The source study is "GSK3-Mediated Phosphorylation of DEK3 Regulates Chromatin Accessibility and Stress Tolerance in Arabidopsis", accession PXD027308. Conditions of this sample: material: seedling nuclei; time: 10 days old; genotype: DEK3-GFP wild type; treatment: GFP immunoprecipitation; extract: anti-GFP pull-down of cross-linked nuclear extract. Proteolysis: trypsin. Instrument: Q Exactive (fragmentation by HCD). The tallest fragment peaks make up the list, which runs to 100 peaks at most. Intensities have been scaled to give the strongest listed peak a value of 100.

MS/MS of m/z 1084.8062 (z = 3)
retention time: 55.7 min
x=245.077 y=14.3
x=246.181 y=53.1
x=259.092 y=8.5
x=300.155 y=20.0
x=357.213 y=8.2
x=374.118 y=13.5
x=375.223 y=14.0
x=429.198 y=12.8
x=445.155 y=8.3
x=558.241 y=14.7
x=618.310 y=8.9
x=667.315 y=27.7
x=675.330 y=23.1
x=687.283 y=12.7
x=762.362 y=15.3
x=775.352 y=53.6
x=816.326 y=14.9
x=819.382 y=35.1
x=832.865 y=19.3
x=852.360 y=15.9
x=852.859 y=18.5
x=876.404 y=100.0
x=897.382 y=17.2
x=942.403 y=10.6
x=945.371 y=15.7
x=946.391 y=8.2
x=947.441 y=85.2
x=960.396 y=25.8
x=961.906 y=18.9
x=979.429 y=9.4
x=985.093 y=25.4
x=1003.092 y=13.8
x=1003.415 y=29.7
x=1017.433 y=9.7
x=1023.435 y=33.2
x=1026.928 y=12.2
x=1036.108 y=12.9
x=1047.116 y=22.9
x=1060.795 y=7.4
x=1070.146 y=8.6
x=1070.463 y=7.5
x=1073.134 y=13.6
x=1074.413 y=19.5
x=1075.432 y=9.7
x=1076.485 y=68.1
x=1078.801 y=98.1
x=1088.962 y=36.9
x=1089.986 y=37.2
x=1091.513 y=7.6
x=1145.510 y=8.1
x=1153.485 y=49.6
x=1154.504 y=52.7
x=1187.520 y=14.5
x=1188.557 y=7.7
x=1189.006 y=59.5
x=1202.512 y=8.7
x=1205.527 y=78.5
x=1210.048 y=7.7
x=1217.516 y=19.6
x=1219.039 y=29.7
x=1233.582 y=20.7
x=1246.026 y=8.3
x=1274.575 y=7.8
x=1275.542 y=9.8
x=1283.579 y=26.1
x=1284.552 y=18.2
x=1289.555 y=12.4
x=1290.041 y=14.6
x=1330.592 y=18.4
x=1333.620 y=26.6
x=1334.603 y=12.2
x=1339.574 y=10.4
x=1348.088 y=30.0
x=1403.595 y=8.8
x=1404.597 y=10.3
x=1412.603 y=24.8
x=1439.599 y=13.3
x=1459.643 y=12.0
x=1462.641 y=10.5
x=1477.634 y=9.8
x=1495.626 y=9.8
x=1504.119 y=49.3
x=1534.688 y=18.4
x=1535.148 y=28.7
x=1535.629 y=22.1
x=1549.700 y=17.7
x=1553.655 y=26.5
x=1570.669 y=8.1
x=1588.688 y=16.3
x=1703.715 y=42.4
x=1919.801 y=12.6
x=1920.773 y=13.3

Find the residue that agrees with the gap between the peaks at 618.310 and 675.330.
They sit 57.020 apart, and that matches glycine (G) (residue mass 57.021).

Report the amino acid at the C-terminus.
Lysine, written K.

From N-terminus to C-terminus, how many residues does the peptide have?
It contains 30 residues.

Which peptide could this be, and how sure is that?
LADEEEEEEKKEEDSEKEEAGGSGGGEEVK
Confidence in the match: high

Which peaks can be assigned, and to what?
876.404 -> y10; 1078.801 -> precursor-H2O^3+; 947.441 -> y11; 1205.527 -> y13; 1076.485 -> y12; 1189.006 -> b20^2+; 775.352 -> y16^2+; 246.181 -> y2; 1153.485 -> b19^2+; 1504.119 -> b28^2+; 1703.715 -> b14; 1088.962 -> b18^2+; 819.382 -> y9; 1023.435 -> y28^3+; 1348.088 -> y25^2+; 1219.039 -> y23^2+; 667.315 -> y14^2+; 1333.620 -> y14; 1553.655 -> b29^2+; 1283.579 -> y24^2+; 960.396 -> b16^2+; 985.093 -> y27^3+; 1412.603 -> y26^2+; 675.330 -> y7; 1047.116 -> y29^3+; 300.155 -> b3; 1217.516 -> b21^2+; 1074.413 -> b9; 832.865 -> y17^2+; 961.906 -> y19^2+; 852.859 -> b14^2+ iso1; 1330.592 -> b11; 1549.700 -> y16; 897.382 -> y18^2+; 1588.688 -> b13; 852.360 -> b14^2+; 945.371 -> b8; 762.362 -> y8; 816.326 -> b7; 558.241 -> b5; 1187.520 -> y13-H2O; 245.077 -> int. DE; 375.223 -> y3; 374.118 -> int. DEE; 1439.599 -> b27^2+; 429.198 -> b4; 687.283 -> b6; 1919.801 -> b16; 1289.555 -> b23^2+; 1459.643 -> b12; 1339.574 -> y25-NH3^2+; 1017.433 -> y20-NH3^2+; 618.310 -> y6; 1403.595 -> y26-H2O^2+; 1202.512 -> b10; 259.092 -> int. EE; 445.155 -> int. ADEE; 1246.026 -> b22^2+; 357.213 -> y3-H2O; 1570.669 -> b13-H2O; 1145.510 -> y22-H2O^2+; 1210.048 -> y23-H2O^2+